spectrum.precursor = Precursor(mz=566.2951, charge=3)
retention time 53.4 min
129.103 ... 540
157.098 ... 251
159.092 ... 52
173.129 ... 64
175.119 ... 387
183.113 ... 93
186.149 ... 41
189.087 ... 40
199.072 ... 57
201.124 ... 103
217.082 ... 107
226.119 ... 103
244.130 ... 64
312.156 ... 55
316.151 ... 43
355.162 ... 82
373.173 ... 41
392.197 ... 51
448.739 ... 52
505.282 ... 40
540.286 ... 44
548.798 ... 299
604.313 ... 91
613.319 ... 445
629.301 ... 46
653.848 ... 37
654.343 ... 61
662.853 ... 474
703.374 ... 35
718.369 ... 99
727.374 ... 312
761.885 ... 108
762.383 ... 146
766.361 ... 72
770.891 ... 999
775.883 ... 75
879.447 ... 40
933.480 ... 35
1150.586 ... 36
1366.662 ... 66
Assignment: [+43.0058]-LSEVESLLHAERDR
Match probability: 0.90
Modified residues: carbamylation on the N-terminus; Formula: C70H117N23O26; Explained intensity: 93%; Bond coverage: 9 of 13; Protein: Putative Response regulator (NITINOP_2561, A0A0S4KVX9); Residues: 192-205; Species: Candidatus Nitrospira; Measured neutral mass: 1695.863 Da
Identified fragments: a1 (129.103); b1 (157.098); internal SL-CO (173.129); y1 (175.119); internal SL-H2O (183.113); internal SE-CO (189.087); internal SE-H2O (199.072); internal SL (201.124); internal SE (217.082); b2-H2O (226.119); b2 (244.130); internal SEV (316.151); b3-H2O (355.162); b3 (373.173); y6^2 (392.197); y7^2 (448.739); y8^2 (505.282); y9-NH3^2 (540.286); y9^2 (548.798); y10-H2O^2 (604.313); y10^2 (613.319); y5-NH3 (629.301); y11-H2O^2 (653.848); y11-NH3^2 (654.343); y11^2 (662.853); y12-H2O^2 (718.369); y12^2 (727.374); b13^2 (761.885); y13-NH3^2 (762.383); y6-NH3 (766.361); y13^2 (770.891); y7-NH3 (879.447)

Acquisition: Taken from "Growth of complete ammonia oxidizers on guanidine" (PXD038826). Sample source (organism): Candidatus Nitrospira inopinata. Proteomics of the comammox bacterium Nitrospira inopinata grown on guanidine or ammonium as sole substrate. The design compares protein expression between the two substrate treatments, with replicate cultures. Protease for the digest: trypsin. Fragment spectra were generated by HCD and measured on Q Exactive HF.